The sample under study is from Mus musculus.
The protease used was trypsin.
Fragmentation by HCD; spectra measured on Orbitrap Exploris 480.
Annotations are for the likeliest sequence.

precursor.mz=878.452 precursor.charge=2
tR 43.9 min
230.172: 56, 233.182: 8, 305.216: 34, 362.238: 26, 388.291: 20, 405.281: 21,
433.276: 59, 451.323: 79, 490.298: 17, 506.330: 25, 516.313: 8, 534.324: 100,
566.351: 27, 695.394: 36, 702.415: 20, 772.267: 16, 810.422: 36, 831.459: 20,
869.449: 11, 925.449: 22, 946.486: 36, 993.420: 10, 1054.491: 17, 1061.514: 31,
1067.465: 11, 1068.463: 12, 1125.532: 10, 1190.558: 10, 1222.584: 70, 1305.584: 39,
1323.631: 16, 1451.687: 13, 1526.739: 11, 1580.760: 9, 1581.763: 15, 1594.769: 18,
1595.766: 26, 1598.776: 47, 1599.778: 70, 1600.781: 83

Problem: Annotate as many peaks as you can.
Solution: 451.323 [y1 +K(tmtpro)] | 566.351 [y2 +D] | 695.394 [y3 +E] | 810.422 [y4 +D] | 925.449 [y5 +D] | 1054.491 [y6 +E] | 1125.532 [y7 +A] | 1222.584 [y8 +P] | 1323.631 [y9 +T] | 362.238 [b1 +(tmtpro)-G] | 433.276 [b2 +A] | 534.324 [b3 +T] | 702.415 [b5 +PA] | 831.459 [b6 +E] | 946.486 [b7 +D] | 1061.514 [b8 +D] | 1190.558 [b9 +E] | 1305.584 [b10 +D] | 516.313 [b3-H2O] | 405.281 [a2] | 506.330 [a3] | 869.449 [prec-H2O++] | 305.216 [cleaved tag]

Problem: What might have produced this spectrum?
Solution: (tmtpro)-GATPAEDDEDK(tmtpro)
How sure: 99%